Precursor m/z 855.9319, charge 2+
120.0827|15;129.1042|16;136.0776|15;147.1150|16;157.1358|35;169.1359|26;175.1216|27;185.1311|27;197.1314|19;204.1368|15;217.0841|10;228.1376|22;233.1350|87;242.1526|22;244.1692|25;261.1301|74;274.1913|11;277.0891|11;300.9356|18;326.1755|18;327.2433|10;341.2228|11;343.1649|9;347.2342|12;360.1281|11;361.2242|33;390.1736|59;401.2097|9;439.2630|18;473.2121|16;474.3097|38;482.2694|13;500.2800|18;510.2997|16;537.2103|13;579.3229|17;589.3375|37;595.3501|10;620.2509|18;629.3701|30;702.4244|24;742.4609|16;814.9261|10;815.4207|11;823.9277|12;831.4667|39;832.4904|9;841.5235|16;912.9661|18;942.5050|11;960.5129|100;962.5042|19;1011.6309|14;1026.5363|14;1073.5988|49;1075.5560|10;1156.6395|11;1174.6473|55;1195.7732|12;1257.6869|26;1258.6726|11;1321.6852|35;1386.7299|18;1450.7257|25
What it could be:
1) M[+15.9949]LEM[+15.9949]TIEELDLSVR 99%
Mods: oxidation on M1 and oxidation on M4
Calculated monoisotopic mass: 1709.8216 Da
Stretches of unproven order: M1-L2
Peak labels:
- y1, 175.1216
- y2, 274.1913
- y3, 361.2242
- y4, 474.3097
- y5, 589.3375
- y6, 702.4244
- y7, 831.4667
- y8, 960.5129
- y9, 1073.5988
- y10, 1174.6473
- y11, 1321.6852
- y12, 1450.7257
- b2, 261.1301
- b3, 390.1736
- b4, 537.2103
- y8-H2O, 942.5050
- y10-H2O, 1156.6395
- y11-CH4SO, 1257.6869
- y12-CH4SO, 1386.7299
- b2-CH4SO, 197.1314
- b3-CH4SO, 326.1755
- b4-CH4SO, 473.2121
- b5-H2O, 620.2509
- a2, 233.1350
- parent-CH4SO(2+), 823.9277
- internal-EM[+15.9949], 277.0891

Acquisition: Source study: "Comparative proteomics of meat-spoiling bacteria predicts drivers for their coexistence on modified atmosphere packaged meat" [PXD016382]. Recorded for this sample: material: bacterial cells; medium: meat simulation medium; time: exponential growth phase. Proteolytic enzyme: trypsin. Fragmentation by HCD; spectra measured on Q Exactive HF-X.